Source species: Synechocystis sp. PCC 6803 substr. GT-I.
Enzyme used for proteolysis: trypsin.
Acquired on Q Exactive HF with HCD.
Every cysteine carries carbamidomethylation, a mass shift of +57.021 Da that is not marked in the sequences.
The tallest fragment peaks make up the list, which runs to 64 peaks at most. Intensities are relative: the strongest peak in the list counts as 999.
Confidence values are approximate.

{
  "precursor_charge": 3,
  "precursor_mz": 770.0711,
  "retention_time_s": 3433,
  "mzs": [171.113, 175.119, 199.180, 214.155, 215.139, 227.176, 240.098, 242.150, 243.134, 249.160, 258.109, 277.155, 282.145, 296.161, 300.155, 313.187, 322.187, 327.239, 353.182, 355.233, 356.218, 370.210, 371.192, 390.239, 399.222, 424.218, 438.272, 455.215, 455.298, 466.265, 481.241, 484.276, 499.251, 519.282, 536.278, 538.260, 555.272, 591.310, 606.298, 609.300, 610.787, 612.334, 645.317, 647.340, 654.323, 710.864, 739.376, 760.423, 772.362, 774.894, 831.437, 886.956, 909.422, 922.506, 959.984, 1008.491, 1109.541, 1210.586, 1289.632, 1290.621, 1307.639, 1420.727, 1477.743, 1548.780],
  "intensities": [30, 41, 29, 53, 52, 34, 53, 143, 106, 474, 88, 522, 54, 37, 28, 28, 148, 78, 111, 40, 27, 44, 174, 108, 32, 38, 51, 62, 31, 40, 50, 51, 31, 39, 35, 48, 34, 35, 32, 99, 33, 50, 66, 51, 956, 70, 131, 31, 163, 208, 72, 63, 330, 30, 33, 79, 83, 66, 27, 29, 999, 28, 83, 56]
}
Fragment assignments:
  175.119 y1 +R
  322.187 y2 +F
  538.260 y4 +SE
  609.300 y5 +A
  772.362 y6 +Y
  909.422 y7 +H
  455.215 y7²⁺
  1008.491 y8 +V
  1109.541 y9 +T
  555.272 y9²⁺
  1210.586 y10 +T
  1307.639 y11 +P
  654.323 y11²⁺
  1420.727 y12 +I
  710.864 y12²⁺
  1477.743 y13 +G
  739.376 y13²⁺
  1548.780 y14 +A
  774.894 y14²⁺
  831.437 y15²⁺ +L
  959.984 y17²⁺ +EQ
  277.155 b2 +YL
  390.239 b3 +L
  519.282 b4 +E
  647.340 b5 +Q
  760.423 b6 +L
  1289.632 y11-H2O
  1290.621 y11-NH3
  645.317 y11-H2O²⁺
  886.956 y16-NH3²⁺
  249.160 a2
  171.113 internal GI
  199.180 internal LL-CO
  214.155 internal QL-CO
  215.139 internal LE-CO
  227.176 internal LL
  240.098 internal EQ-H2O
  242.150 internal QL
  243.134 internal LE
  258.109 internal EQ
  282.145 internal PTT-H2O
  300.155 internal PTT
  313.187 internal QLA
  353.182 internal LEQ-H2O
  355.233 internal LAGI
  356.218 internal LLE
  370.210 internal QLAG
  371.192 internal LEQ
  399.222 internal PTTV
  484.276 internal LLEQ
Best hit: YLLEQLAGIPTTVHYASEFR, probability 0.99
Calculated monoisotopic mass: 2307.1899 Da; Precursor error: +0.7 ppm; Backbone bonds with an ion: 17 of 19; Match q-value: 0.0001; Order not shown by the fragments: Y1-L2, S17-E18